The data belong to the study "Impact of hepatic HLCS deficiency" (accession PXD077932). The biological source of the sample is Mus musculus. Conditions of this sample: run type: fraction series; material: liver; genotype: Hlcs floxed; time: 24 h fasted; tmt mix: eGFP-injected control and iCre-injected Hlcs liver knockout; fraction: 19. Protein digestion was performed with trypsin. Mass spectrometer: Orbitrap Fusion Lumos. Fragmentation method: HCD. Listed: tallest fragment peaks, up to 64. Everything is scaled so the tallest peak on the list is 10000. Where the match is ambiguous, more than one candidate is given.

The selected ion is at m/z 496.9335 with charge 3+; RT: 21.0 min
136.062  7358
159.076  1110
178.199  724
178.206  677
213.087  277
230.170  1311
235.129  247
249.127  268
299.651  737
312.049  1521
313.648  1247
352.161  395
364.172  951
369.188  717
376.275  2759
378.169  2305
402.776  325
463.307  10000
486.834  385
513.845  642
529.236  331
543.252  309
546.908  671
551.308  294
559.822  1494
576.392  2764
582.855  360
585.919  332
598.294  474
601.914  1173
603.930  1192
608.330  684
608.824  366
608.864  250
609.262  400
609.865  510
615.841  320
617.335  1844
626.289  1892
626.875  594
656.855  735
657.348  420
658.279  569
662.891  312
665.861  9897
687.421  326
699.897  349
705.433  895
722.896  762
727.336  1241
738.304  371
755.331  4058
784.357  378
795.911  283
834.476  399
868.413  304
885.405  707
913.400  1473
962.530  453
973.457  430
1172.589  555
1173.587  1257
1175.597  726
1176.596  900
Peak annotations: 376.275 y1+ | 463.307 y2+ | 576.392 y3+ | 705.433 y4+ | 834.476 y5+ | 962.530 y6+ | 559.822 y7++ | 617.335 y8++ | 665.861 y9++ | 159.076 b2+ | 784.357 b7+ | 913.400 b8+ | 687.421 y4-H2O+ | 551.308 y7-NH3++ | 608.330 y8-H2O++ | 608.824 y8-NH3++ | 656.855 y9-H2O++ | 657.348 y9-NH3++ | 885.405 a8+ | 213.087 PD internal | 369.188 PDR internal | 529.236 DRQE internal | 543.252 RQEE internal | 626.289 PDRQE internal | 755.331 PDRQEE internal | 230.170 tag ion
Candidate: SAPDRQEEISK(tmt)
Assignment confidence: 99%
PTMs: a TMT 6/10/11-plex tag on K11 | Elemental formula: C59[13C]4H106N17[15N]O23 | Monoisotopic mass: 1487.7783 Da | Neutral mass: 1487.779 Da | Order taken from the database: S1-A2